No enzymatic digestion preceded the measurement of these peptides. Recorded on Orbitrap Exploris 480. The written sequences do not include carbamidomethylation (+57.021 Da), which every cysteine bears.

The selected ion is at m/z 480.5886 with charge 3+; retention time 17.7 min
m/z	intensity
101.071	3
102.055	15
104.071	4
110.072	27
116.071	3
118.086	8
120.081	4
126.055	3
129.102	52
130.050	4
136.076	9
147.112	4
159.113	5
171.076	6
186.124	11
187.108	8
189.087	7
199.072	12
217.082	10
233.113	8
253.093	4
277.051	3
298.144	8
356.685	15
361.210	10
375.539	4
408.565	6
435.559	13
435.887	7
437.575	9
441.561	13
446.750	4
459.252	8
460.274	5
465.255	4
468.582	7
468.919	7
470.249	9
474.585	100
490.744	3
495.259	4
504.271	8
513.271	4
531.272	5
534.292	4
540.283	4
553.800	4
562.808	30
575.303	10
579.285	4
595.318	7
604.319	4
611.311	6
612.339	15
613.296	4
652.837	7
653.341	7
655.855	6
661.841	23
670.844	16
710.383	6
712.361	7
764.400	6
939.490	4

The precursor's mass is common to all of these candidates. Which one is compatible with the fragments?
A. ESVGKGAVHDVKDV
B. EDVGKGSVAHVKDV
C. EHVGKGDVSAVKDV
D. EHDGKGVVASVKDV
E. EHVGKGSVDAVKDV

Answer: A (ESVGKGAVHDVKDV). Number of matched b and y ions: 18 for A, 9 for B, 9 for C, 9 for D and 9 for E.

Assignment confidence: 0.99
Ion assignments: precursor-H2O+++ (474.585) | y11++ (562.808) | imm. H (110.072) | b13++ (661.841) | a1 (102.055) | y12++ (612.339) | y6++ (356.685) | b2-H2O (199.072) | GK internal (186.124) | y5 (575.303) | b2 (217.082) | y3 (361.210) | y9++ (470.249) | y13+++ (437.575) | y2 (233.113) | SV internal (187.108) | y1 (118.086) | b3-H2O (298.144) | a2 (189.087) | y6 (712.361) | b13-H2O++ isotope (653.341) | b13-H2O++ (652.837) | b12-H2O++ (595.318) | y12+++ (408.565) | b8-H2O (710.383) | b7-H2O (611.311) | y13++ (655.855) | y4 (460.274) | SV-CO internal (159.113) | b11-H2O++ (531.272) | y10++ (534.292) | b11++ (540.283) | y11+++ (375.539) | b12++ (604.319) | y9 (939.490) | HD internal (253.093) | y11-H2O++ (553.800) | b10++ (490.744)